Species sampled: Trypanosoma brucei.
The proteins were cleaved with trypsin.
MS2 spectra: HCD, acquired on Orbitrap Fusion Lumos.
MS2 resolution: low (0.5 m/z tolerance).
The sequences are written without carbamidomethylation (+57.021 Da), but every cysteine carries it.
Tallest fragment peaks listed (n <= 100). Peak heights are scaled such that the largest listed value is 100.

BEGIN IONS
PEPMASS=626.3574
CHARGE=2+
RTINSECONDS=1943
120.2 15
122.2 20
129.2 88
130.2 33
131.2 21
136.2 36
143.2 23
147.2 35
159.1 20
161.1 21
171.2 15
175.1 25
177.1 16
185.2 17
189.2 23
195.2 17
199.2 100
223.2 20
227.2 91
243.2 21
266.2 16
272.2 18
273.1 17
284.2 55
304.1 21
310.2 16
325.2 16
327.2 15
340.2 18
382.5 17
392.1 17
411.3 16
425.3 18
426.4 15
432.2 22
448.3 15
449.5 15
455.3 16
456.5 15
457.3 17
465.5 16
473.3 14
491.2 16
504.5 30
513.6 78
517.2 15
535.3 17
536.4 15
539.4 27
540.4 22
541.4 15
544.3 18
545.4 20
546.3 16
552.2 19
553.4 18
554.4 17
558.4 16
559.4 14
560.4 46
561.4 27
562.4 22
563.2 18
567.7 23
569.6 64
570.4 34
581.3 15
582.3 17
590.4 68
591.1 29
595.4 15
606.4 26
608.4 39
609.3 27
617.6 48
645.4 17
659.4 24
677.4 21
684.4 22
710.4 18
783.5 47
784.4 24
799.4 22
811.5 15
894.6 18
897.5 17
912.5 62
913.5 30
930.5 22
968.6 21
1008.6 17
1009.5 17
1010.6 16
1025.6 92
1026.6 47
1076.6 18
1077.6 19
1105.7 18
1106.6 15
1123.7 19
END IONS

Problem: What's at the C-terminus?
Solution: K = lysine.

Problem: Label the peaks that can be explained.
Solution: y1 (147.2), y2 (284.2), y5 (684.4), y6 (783.5), y7 (912.5), y8 (1025.6), y8(2+) (513.6), b2 (227.2), b3 (340.2), b8 (968.6), b9 (1105.7), y1-H2O (129.2), y2-H2O (266.2), y7-H2O (894.6), y8-NH3 (1008.6), a2 (199.2), precursor-H2O(2+) (617.6), y6 iso1 (784.4), y7 iso1 (913.5), y8 iso1 (1026.6), b9 iso1 (1106.6)

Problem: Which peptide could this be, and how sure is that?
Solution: LLLEVDREHK
Confidence: 0.99
Next best: none

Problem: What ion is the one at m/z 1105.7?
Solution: The m/z 1105.7 peak is b9, meaning the first 9 residues (LLLEVDREH), charge 1+.

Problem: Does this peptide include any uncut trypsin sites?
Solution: The peptide has 1, after R7.

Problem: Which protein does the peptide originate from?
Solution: RNA helicase (Tb08.10J17.450, Q581A3), residues 504 to 513.